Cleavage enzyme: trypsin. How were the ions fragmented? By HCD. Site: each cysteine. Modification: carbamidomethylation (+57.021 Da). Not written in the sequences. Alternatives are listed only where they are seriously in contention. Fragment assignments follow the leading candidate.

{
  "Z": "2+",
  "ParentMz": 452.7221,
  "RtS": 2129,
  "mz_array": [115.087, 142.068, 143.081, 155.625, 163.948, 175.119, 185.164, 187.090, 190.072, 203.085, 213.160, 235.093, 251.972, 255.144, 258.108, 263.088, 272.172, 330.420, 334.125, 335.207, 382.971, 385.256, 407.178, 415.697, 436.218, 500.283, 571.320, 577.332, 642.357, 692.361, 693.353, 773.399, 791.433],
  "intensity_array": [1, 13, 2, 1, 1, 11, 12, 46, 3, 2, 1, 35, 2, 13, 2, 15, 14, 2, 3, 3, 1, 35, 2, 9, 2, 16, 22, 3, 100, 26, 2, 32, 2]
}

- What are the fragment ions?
  175.119 y1 +R, 272.172 y2 +P, 385.256 y3 +I, 500.283 y4 +D, 571.320 y5 +A, 642.357 y6 +A, 773.399 y7 +M, 263.088 b2 +MM, 334.125 b3 +A, 255.144 y2-NH3, 235.093 a2, 115.087 int AA-CO, 143.081 int AA, 203.085 int MA, 258.108 int AAD

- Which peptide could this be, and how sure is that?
  1. MMAADIPR - 99%

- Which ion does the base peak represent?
  Ion: y6. m/z: 642.357. Corresponds to the last 6 residues (AADIPR), charge 1+.